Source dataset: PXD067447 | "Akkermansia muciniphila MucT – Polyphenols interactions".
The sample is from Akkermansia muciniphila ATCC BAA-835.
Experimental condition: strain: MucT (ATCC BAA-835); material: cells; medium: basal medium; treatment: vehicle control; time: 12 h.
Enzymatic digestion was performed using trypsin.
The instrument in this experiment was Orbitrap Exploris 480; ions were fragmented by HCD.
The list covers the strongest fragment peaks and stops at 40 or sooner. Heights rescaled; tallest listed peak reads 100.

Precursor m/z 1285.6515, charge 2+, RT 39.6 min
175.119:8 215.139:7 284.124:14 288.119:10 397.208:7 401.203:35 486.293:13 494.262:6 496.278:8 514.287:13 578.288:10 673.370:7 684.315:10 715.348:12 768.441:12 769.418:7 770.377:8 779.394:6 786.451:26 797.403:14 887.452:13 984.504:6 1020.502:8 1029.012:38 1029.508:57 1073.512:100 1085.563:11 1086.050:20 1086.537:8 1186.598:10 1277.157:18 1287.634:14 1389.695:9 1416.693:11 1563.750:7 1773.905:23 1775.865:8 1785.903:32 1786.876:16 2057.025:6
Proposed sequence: LTADLPGEPLFETIPNFHNTTSR - 99%
Modified residues: none
Precursor mass error: +2.8 ppm
Cleavages seen: 12 of 22
Protein match: Aminoglycoside phosphotransferase domain-containing protein (Amuc_0030, B2UL88)
Protein positions: 143-165
Species: Akkermansia muciniphila
Assigned peaks:
- 175.12: y1
- 215.14: b2
- 284.12: internal-PGE
- 288.12: internal-TAD
- 397.21: internal-ADLP
- 401.20: b4
- 486.29: a5
- 494.26: internal-PGEPL
- 496.28: b5-H2O
- 514.29: b5
- 578.29: y5
- 715.35: y6
- 779.39: b8-H2O
- 797.40: b8
- 887.45: y15++
- 1020.50: y18-NH3++
- 1029.01: y18++
- 1029.51: y18++ isotope
- 1073.51: y9
- 1085.56: y19++
- 1186.60: y10
- 1287.63: y11
- 1416.69: y12
- 1563.75: y13
- 1773.91: y15
- 2057.03: y18
Probably co-isolated: GKLSWTLPEGITATVEGNQLSVDR (2+), giving b6 673.37, b7 786.45, y13 1389.70, y17 1785.90